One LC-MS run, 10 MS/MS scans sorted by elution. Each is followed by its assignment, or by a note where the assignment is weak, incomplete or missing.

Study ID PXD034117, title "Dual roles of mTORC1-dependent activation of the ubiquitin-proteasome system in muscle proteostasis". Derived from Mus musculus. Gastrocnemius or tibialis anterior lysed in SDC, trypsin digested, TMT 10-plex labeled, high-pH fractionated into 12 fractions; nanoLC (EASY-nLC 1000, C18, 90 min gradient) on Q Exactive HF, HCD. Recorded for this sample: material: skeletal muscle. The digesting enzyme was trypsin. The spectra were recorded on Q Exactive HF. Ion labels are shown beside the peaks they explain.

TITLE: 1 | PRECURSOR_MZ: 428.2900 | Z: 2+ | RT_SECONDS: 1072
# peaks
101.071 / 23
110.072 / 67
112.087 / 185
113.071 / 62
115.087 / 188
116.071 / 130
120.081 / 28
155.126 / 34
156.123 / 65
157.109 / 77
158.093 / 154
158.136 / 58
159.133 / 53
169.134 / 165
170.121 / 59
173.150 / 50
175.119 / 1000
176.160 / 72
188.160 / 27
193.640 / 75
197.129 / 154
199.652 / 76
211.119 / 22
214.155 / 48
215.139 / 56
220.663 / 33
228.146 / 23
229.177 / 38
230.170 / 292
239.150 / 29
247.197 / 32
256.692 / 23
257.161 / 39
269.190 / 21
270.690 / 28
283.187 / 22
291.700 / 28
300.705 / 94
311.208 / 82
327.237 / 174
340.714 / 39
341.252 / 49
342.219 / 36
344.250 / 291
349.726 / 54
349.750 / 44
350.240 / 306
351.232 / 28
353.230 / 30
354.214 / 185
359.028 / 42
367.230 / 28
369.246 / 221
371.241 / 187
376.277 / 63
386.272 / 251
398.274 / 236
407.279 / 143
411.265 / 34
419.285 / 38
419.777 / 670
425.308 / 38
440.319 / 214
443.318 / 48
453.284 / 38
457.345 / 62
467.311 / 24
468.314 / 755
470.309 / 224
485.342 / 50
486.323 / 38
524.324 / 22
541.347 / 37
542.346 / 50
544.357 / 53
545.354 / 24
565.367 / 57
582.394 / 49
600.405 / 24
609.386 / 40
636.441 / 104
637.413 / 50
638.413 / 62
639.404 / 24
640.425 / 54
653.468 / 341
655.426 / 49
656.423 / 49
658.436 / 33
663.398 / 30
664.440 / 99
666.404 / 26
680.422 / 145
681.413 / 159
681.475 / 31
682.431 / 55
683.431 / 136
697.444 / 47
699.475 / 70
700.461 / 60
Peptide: unassigned

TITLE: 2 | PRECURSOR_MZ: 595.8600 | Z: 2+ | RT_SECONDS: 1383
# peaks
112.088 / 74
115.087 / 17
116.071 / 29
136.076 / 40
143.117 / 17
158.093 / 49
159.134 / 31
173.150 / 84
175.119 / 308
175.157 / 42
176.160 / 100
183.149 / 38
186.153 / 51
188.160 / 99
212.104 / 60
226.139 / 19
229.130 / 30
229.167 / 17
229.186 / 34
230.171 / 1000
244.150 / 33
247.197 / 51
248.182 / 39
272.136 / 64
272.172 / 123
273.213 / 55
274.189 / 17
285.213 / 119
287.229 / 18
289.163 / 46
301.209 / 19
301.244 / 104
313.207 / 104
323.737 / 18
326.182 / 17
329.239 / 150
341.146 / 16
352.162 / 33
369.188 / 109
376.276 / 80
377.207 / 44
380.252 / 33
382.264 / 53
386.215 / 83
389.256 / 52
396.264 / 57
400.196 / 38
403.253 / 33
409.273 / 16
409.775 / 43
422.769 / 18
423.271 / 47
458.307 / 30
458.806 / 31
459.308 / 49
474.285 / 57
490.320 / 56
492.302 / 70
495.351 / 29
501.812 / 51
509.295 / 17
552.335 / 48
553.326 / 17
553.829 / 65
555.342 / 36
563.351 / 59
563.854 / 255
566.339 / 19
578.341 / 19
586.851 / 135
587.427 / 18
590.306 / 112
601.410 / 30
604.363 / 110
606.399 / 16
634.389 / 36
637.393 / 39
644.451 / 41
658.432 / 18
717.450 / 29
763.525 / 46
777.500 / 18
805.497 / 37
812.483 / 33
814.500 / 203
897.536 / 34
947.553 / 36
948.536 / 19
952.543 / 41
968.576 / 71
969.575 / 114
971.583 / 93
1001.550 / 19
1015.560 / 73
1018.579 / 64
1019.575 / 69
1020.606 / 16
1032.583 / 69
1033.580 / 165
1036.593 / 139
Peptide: none found

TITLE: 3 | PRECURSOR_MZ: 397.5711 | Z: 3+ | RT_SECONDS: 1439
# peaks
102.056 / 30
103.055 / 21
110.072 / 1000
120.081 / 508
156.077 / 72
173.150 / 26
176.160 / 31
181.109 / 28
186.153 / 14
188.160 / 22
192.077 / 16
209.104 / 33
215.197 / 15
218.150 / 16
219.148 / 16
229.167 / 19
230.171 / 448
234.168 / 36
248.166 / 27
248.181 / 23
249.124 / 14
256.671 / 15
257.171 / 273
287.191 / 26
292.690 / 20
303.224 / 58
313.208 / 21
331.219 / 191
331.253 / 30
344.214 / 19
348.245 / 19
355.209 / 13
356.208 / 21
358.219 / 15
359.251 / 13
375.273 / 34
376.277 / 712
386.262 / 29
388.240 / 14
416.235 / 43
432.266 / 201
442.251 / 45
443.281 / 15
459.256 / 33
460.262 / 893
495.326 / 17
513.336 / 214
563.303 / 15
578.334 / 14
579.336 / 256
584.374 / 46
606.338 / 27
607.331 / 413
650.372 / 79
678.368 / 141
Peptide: unassigned

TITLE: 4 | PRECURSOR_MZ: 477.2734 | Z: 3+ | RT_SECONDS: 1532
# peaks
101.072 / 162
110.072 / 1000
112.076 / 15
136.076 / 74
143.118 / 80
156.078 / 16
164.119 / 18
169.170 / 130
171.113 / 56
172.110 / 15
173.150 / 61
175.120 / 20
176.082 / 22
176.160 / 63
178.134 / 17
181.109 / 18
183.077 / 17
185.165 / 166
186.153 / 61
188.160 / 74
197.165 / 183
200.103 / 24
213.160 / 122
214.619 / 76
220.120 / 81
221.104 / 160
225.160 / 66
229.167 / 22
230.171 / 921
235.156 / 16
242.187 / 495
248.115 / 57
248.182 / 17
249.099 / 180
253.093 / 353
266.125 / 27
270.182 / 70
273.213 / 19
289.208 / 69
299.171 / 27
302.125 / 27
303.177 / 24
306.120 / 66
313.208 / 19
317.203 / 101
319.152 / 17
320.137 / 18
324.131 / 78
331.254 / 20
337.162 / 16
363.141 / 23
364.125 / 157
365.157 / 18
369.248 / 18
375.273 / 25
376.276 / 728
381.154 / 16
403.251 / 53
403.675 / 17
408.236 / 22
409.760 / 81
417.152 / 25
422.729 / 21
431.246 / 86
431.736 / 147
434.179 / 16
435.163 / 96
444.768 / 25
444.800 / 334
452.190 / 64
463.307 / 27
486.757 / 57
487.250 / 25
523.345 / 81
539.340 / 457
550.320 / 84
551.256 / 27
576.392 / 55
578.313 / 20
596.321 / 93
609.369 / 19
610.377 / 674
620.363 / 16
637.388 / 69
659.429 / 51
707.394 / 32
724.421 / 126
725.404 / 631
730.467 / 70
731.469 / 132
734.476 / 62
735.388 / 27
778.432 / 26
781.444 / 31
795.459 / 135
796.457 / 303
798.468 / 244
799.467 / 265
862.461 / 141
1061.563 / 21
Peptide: no confident match

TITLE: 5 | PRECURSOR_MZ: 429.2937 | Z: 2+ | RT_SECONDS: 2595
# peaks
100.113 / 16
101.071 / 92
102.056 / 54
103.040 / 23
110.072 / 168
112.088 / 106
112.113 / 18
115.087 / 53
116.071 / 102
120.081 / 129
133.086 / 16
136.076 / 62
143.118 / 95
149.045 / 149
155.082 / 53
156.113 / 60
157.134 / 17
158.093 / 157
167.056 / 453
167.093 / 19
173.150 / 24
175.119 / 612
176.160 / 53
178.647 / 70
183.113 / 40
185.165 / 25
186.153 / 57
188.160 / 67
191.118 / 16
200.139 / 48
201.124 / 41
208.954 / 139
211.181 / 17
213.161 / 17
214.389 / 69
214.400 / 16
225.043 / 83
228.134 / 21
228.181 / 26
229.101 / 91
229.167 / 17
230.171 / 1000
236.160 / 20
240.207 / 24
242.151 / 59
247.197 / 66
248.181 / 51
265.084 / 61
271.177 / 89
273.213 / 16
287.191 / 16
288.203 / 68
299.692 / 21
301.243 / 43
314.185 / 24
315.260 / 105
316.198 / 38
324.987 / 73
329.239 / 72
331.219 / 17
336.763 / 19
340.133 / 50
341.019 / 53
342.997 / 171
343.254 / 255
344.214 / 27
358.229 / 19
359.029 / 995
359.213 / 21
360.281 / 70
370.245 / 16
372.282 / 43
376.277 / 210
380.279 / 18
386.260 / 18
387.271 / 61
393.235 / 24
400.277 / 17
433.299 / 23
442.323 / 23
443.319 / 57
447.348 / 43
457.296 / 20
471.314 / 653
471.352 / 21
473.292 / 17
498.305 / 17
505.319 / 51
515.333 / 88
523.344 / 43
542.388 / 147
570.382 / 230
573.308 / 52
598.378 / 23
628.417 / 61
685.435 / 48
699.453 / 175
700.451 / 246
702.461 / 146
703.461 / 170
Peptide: no confident match

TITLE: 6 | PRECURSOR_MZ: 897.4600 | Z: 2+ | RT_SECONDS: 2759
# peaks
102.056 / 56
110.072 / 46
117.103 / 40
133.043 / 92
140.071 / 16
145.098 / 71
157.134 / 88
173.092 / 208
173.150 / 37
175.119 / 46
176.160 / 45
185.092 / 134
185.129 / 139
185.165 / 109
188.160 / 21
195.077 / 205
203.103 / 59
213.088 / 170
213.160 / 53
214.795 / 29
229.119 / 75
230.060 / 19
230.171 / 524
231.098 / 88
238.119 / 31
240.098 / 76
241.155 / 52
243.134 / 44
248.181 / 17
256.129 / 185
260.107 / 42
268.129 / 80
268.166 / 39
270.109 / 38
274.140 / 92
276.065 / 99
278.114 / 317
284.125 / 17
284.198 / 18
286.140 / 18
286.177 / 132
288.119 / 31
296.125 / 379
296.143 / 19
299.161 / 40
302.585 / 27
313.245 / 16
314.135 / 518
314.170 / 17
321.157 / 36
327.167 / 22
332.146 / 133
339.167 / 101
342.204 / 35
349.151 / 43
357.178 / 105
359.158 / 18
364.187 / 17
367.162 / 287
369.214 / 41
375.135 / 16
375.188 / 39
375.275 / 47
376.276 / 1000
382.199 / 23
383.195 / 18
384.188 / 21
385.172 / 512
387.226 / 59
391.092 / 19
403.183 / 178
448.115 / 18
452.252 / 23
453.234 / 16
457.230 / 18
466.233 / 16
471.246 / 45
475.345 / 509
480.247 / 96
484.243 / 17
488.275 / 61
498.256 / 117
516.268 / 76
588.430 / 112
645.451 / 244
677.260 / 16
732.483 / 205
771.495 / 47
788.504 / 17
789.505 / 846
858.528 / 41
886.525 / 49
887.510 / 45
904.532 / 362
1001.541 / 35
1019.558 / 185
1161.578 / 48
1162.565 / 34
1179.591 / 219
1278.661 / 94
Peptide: unidentified

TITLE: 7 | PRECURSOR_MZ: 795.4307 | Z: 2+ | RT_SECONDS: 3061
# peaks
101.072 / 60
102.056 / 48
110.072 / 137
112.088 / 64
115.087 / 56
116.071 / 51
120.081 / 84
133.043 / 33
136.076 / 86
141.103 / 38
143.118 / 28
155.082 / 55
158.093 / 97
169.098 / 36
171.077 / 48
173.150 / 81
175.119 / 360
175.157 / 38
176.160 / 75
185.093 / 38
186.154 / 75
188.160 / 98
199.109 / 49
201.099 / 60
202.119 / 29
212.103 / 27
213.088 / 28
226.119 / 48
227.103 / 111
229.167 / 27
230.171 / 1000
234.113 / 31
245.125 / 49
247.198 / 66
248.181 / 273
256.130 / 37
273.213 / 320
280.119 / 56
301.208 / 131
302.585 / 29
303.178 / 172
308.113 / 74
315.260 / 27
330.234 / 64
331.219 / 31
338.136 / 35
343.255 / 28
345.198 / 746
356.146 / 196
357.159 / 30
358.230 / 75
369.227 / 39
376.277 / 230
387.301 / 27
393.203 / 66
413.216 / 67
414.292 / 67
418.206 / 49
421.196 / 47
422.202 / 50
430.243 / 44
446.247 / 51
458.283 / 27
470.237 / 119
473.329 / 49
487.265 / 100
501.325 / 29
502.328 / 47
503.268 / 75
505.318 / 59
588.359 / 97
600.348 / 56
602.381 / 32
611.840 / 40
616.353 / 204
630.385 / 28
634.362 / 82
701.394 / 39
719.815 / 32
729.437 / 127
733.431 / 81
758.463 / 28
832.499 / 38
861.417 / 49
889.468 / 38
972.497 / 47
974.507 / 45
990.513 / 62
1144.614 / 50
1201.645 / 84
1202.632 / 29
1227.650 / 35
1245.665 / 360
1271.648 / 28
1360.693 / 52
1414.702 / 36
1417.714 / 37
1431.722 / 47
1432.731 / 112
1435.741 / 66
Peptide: no peptide assigned

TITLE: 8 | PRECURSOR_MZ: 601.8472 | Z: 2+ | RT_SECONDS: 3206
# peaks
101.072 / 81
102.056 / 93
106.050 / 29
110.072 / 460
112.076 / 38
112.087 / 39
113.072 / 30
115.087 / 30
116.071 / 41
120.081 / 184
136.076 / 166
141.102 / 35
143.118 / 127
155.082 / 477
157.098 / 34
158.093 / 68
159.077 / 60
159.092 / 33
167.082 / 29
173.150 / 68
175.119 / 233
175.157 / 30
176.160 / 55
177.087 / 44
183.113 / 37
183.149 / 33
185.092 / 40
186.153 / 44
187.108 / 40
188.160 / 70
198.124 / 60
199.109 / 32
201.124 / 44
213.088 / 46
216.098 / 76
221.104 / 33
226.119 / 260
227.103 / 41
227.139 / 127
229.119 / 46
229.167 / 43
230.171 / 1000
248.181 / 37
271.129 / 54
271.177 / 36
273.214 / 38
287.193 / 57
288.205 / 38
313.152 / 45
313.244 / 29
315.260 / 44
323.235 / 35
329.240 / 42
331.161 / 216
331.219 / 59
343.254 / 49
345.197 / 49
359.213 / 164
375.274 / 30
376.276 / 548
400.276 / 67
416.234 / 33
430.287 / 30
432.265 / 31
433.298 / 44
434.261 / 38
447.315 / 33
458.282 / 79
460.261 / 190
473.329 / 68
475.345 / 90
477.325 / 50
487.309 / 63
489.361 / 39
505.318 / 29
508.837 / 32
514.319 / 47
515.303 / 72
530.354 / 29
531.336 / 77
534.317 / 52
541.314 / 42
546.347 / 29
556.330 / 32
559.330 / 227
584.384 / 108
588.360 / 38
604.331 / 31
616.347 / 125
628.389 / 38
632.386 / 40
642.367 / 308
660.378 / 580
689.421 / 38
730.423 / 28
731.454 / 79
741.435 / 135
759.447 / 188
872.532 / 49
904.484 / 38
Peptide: no reliable match

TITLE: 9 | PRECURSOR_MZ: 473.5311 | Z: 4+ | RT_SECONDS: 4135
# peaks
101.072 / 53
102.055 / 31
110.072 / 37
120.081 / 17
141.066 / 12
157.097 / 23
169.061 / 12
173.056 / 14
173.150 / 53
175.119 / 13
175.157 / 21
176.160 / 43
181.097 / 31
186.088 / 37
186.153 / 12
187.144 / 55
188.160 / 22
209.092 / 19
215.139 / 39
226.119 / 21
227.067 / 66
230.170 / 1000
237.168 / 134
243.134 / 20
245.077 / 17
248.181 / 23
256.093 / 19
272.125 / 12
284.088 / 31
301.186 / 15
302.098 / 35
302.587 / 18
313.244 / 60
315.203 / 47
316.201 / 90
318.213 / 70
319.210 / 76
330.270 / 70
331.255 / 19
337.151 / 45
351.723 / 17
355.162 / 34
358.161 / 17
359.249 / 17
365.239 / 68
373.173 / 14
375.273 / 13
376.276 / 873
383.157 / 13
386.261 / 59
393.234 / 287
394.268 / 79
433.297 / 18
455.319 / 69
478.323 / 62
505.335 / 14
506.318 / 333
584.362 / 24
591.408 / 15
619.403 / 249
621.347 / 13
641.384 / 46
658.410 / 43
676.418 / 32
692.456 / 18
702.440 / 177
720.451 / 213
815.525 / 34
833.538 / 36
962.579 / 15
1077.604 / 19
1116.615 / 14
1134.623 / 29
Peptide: unidentified

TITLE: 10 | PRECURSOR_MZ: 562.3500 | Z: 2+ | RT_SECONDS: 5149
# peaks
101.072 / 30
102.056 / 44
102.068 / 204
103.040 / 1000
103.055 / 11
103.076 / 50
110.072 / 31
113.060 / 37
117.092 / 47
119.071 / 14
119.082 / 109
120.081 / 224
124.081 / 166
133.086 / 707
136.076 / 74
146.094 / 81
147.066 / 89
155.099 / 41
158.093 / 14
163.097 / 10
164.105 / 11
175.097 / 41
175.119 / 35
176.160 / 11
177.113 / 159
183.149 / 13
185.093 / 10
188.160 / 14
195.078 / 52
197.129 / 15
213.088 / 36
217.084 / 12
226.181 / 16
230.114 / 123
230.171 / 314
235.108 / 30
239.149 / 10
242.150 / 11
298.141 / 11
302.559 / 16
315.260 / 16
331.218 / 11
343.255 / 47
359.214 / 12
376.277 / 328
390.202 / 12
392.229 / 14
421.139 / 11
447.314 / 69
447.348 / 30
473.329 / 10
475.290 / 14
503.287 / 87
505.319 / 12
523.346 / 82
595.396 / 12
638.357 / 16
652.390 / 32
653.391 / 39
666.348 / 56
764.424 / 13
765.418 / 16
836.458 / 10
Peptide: unassigned